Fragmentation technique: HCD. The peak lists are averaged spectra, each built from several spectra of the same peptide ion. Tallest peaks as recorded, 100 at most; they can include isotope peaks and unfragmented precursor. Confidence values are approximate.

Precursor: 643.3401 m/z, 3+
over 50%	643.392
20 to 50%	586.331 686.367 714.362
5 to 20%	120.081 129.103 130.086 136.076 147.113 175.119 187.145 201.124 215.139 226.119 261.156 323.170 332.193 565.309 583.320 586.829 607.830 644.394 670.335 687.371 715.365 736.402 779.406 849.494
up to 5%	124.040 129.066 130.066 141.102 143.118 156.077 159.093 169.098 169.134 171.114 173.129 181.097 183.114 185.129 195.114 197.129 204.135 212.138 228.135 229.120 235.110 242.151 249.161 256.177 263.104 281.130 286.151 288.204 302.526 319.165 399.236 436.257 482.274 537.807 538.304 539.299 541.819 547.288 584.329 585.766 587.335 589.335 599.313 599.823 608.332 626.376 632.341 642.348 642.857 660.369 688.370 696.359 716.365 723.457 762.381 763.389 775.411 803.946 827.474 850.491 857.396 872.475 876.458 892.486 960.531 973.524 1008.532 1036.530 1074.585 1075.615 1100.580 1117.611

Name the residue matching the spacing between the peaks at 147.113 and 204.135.
The gap is 57.022, which matches glycine (G), residue mass 57.021.

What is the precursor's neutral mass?
1926.998 Da, the result of (m/z minus 1.00728) times 3.

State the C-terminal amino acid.
Residue: lysine (K).

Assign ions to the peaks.
147.113 y(1) | 204.135 y(2) | 261.156 y(3) | 332.193 y(4) | 632.341 y(6) | 779.406 y(7) | 892.486 y(8) | 1117.611 y(10) | 607.830 y(11)++ | 256.177 b(2) | 482.274 b(4) | 583.320 b(5) | 714.362 b(6) | 1036.530 b(9) | 129.103 y(1)-H2O | 130.086 y(1)-NH3 | 762.381 y(7)-NH3 | 1100.580 y(10)-NH3 | 599.313 y(11)-NH3++ | 120.081 b(2)-NH3++ | 565.309 b(5)-H2O | 686.367 a(6) | 1008.532 a(9) | 323.170 int(PPQ) | 436.257 int(PPQL) | 584.329 b(5) isotope | 599.823 y(11)-NH3++ isotope | 608.332 y(11)++ isotope | 687.371 a(6) isotope | 688.370 a(6) 2nd isotope | 715.365 b(6) isotope | 716.365 b(6) 2nd isotope | 763.389 y(7)-NH3 isotope

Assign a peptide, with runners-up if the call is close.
{"RVPETMPPQLFEK[+43.0058]AGGK": 0.99}

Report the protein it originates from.
NAD(P)H dehydrogenase (quinone) (wrbA, P0A8G6), residues 38 to 54.

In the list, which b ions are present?
b2, b4, b5, b6 and b9.

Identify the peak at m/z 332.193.
The ion observed at m/z 332.193 is y(4). It represents the last 4 residues (AGGK), charge 1+.